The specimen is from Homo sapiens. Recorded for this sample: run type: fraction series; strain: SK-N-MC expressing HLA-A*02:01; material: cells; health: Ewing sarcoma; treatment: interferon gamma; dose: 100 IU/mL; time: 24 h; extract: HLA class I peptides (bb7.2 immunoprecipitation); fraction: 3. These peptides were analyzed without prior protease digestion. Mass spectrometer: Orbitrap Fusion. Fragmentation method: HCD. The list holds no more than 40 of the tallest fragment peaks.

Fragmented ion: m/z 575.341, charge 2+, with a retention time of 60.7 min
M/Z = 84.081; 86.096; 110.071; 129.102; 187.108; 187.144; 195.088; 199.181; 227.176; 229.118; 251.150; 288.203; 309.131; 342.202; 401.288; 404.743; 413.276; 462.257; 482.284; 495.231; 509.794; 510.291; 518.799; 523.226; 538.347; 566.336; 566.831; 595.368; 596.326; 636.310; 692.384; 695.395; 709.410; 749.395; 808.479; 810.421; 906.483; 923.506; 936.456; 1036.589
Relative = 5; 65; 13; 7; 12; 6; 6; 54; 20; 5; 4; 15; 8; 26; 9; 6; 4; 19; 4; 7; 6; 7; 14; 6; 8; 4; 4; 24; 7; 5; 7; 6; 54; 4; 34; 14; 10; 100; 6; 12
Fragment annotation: 288.203 is y2 +RL | 401.288 is y3 +I | 538.347 is y4 +H | 595.368 is y5 +G | 709.410 is y6 +N | 808.479 is y7 +V | 404.743 is y7²⁺ | 923.506 is y8 +D | 462.257 is y8²⁺ | 1036.589 is y9 +L | 518.799 is y9²⁺ | 227.176 is b2 +LL | 342.202 is b3 +D | 749.395 is b7 | 509.794 is b9²⁺ +IR | 692.384 is y6-NH3 | 906.483 is y8-NH3 | 510.291 is y9-NH3²⁺ | 199.181 is a2 | 566.336 is p-H2O²⁺ | 566.831 is p-NH3²⁺ | 195.088 is int. GH | 229.118 is int. LD | 251.150 is int. HI | 309.131 is int. NGH | 86.096 is imm L/I | 110.071 is imm H
Candidates: {"LLDVNGHIRL": "almost certain, 99%"}
Mods: none
Chemical formula: C51H88N16O14
Matched intensity: 86%
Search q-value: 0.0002
Measured neutral mass: 1148.667 Da
Stretches of unproven order: none